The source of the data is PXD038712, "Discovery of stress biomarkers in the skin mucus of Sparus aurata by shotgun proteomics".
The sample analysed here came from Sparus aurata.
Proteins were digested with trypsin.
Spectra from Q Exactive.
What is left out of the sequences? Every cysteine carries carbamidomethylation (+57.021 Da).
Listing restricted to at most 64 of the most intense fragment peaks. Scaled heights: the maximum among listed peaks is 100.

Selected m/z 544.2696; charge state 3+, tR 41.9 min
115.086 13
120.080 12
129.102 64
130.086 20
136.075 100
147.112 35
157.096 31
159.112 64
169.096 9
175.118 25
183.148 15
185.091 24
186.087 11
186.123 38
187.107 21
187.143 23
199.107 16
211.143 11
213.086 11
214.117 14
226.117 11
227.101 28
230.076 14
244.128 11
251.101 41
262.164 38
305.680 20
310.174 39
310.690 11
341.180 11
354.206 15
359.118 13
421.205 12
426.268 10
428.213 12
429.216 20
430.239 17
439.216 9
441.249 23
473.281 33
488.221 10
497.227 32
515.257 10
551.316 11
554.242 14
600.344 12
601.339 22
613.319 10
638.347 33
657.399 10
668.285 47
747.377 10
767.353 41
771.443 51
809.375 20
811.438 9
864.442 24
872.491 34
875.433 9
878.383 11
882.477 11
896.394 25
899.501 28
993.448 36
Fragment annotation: 147.112 [y1 +K], 310.174 [y2 +Y], 439.216 [y3 +E], 554.242 [y4 +D], 668.285 [y5 +N], 767.353 [y6 +V], 896.394 [y7 +E], 993.448 [y8 +P], 497.227 [y8(2+)], 515.257 [y13(3+)], 185.091 [b2 +SP], 428.213 [b4 +DK], 638.347 [b6 +PL], 864.442 [b8 +PE], 129.102 [y1-H2O], 130.086 [y1-NH3], 421.205 [y3-H2O], 878.383 [y7-H2O], 488.221 [y8-H2O(2+)], 157.096 [a2], 341.180 [internal PDK], 359.118 [internal NDE], 551.316 [internal PDKPL], 136.075 [imm. Y]
Best match: SPDKPLPEVNDEYK
Estimated probability: 99%
Modified residues: none
Elemental formula: C72H111N17O26
Error: -1.0 ppm
Explained intensity: 45%
Bond coverage: 11 of 13
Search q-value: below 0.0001
Neutral mass: 1629.787 Da